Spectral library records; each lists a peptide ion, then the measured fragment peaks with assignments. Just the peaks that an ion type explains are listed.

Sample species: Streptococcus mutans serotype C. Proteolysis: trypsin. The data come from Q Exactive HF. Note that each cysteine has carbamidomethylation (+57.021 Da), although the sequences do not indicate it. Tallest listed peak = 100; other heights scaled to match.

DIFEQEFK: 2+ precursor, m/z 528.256
<pre>
#1 84.082:5 = immonium K-NH3
#2 86.097:33 = immonium L/I
#3 101.071:9 = immonium Q
#4 120.081:33 = immonium F
#5 129.102:9 = y1-H2O
#6 130.086:3 = y1-NH3
#7 147.113:3 = y1
#8 201.123:100 = a2
#9 229.118:11 = b2
#10 240.097:4 = internal-EQ-H2O
#11 249.124:5 = internal-FE-CO
#12 258.109:4 = internal-EQ
#13 277.118:3 = internal-FE
#14 294.181:12 = y2
#15 423.223:3 = y3
#16 533.273:5 = y4-H2O
#17 551.283:4 = y4
#18 680.323:12 = y5
#19 827.391:29 = y6
</pre>
Probability: 0.99

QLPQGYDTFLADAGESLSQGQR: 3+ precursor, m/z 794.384
<pre>
#1 175.118:25 = y1
#2 187.072:18 = internal-AD
#3 214.155:31 = a2
#4 216.097:6 = internal-SQ
#5 226.118:22 = internal-PQ
#6 242.150:20 = b2
#7 244.093:5 = internal-DAG
#8 258.108:9 = internal-ADA
#9 283.140:14 = internal-PQG
#10 300.154:20 = internal-LAD
#11 303.175:6 = y2
#12 360.198:29 = y3
#13 446.202:10 = internal-PQGY
#14 488.259:18 = y4
#15 507.260:6 = b5-NH3
#16 561.227:35 = internal-PQGYD
#17 575.289:83 = y5
#18 662.278:5 = internal-PQGYDT
#19 687.343:15 = b6
#20 688.374:38 = y6
#21 775.404:85 = y7
#22 903.418:23 = b8
#23 943.450:10 = y9-H2O
#24 944.437:10 = y9-NH3
#25 961.468:100 = y9
#26 1014.487:5 = y10-H2O
#27 1032.503:65 = y10
#28 1050.489:39 = b9
#29 1147.528:47 = y11
#30 1163.569:5 = b10
#31 1201.540:5 = y12-NH3
#32 1218.571:35 = y12
#33 1331.628:12 = b12-H2O
</pre>
Probability: 0.99